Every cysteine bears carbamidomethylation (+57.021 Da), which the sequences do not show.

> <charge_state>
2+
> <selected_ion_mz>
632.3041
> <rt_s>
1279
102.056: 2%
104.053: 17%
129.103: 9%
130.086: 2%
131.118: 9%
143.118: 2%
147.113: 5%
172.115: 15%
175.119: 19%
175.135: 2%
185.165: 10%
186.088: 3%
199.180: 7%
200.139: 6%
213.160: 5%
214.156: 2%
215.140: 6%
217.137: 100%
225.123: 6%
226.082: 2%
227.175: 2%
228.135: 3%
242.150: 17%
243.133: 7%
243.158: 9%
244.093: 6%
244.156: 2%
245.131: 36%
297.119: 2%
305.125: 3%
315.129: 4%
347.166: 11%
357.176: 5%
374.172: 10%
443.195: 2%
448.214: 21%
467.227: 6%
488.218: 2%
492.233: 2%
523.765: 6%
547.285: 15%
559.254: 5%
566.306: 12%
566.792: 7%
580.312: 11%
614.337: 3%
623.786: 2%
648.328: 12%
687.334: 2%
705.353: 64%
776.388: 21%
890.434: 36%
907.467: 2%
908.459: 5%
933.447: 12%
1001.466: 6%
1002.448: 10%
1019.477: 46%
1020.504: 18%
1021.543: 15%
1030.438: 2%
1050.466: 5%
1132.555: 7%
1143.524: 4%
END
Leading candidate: MLENAGTVTGDR
Estimated probability: 0.99
Molecular formula: C50H86N16O20S; Calculated mass: 1262.5925 Da; Precursor error: +0.9 ppm; Share of listed intensity explained: 70%; Protein: Cytosol aminopeptidase (PSYICH_LOCUS6990, A0A9P0CPN5); Location: 412-423; Neutral mass: 1262.594 Da
Ion assignments:
y1: 175.12
y3: 347.17
y4: 448.21
y5: 547.29
y6: 648.33
y7: 705.35
y8: 776.39
y9: 890.43
y10: 1019.48
y11: 1132.56
y11^2: 566.79
b2: 245.13
b3: 374.17
b4: 488.22
b5: 559.25
y7-H2O: 687.33
y10-H2O: 1001.47
y10-NH3: 1002.45
a2: 217.14
precursor-NH3^2: 623.79
int. NA: 186.09
int. LE-CO: 215.14
int. LE-H2O: 225.12
int. EN-H2O: 226.08
int. LE: 243.13
int. EN: 244.09
int. ENA-H2O: 297.12
int. ENA: 315.13
int. LEN: 357.18
imm E: 102.06
imm M: 104.05

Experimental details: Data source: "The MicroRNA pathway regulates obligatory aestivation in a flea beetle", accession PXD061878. Sample: Psylliodes chrysocephalus. Sample details: material: whole body, adult females (pool of 4). The peptides result from digestion with trypsin. Fragmentation by HCD; spectra measured on Q Exactive.